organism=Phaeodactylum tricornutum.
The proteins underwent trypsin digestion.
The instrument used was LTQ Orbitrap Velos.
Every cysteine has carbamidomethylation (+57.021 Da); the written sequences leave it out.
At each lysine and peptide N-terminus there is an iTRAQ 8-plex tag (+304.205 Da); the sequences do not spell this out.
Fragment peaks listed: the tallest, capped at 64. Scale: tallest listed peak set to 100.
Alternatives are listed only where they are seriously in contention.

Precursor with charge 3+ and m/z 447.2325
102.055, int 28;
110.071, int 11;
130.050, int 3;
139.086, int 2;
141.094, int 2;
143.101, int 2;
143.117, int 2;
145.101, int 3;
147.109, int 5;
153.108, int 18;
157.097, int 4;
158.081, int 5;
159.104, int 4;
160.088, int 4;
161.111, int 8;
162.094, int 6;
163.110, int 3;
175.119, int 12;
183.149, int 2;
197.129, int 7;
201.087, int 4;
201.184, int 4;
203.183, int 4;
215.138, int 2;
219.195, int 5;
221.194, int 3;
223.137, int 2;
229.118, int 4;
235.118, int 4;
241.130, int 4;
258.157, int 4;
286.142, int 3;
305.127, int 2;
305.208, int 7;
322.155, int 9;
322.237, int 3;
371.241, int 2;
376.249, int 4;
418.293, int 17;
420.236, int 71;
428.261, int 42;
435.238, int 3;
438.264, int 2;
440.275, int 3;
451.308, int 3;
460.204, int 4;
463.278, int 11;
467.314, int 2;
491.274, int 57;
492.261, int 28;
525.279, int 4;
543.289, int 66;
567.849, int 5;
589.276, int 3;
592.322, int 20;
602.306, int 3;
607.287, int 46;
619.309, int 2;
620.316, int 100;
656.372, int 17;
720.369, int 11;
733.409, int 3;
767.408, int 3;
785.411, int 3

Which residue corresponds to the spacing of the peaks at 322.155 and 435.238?
Subtraction gives 113.083, which matches the residue mass of leucine or isoleucine (L/I) (113.084).

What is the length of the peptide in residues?
9 amino acid residues.

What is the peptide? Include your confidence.
DAEIDGLM(ox)R (99%)

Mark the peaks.
immonium E at 102.055; y1 at 175.119; int. AE at 201.087; int. ID at 229.118; y2-CH4SO at 258.157; int. IDG at 286.142; y2-NH3 at 305.127; y2 at 322.155; y3-CH4SO at 371.241; b1 at 420.236; y4-CH4SO at 428.261; y3 at 435.238; a2 at 463.278; b2 at 491.274; y4 at 492.261; y5-CH4SO at 543.289; y5-H2O at 589.276; a3 at 592.322; b3-H2O at 602.306; y5 at 607.287; b3 at 620.316; y6-CH4SO at 656.372; y6 at 720.369; b4 at 733.409; y7-CH4SO at 785.411

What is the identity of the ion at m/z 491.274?
m/z 491.274 is due to b2, that is, the first 2 residues (DA), charge 1+.

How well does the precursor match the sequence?
We calculate m/z 447.2325, so the error is 0.0 ppm.

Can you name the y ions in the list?
y1, y2, y3, y4, y5 and y6.

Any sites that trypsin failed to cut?
There are none.